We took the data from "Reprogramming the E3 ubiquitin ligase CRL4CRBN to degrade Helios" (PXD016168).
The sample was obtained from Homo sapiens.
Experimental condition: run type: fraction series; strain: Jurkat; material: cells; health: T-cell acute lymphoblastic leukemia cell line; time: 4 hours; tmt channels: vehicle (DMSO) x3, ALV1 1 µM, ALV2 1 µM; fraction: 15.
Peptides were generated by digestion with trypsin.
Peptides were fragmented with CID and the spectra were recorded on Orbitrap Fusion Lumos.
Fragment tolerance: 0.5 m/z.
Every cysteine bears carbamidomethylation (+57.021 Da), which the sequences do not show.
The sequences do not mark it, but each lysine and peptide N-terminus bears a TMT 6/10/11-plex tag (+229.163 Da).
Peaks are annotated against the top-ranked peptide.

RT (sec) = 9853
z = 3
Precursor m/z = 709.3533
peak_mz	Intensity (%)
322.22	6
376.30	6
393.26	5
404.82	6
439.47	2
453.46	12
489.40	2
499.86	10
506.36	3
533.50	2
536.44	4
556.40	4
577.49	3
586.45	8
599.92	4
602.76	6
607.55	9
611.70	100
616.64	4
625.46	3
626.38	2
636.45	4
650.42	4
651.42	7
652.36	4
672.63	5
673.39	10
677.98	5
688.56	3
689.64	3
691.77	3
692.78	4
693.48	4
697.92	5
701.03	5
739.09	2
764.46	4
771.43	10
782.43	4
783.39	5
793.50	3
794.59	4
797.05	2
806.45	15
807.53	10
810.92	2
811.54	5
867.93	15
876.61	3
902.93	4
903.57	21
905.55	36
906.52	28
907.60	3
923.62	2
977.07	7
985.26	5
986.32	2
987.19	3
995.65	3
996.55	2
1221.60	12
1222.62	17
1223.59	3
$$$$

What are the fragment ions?
322.22,y2+
393.26,y3+
506.36,y4+
764.46,y6+
1221.60,y10+
611.70,y10++
577.49,b3+
806.45,b5+
905.55,b6+
453.46,b6++
810.92,b12++
902.93,b14++
807.53,b5+ isotope

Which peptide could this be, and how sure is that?
ALYDNVPECAEELAFR [99%]

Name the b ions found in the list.
b3, b5, b6, b12 and b14.

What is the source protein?
Enhancer of filamentation 1 (NEDD9, Q14511), residues 10 to 25.

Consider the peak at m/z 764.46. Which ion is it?
The peak at m/z 764.46 comes from y6+, that is, the last 6 residues (EELAFR), charge 1+.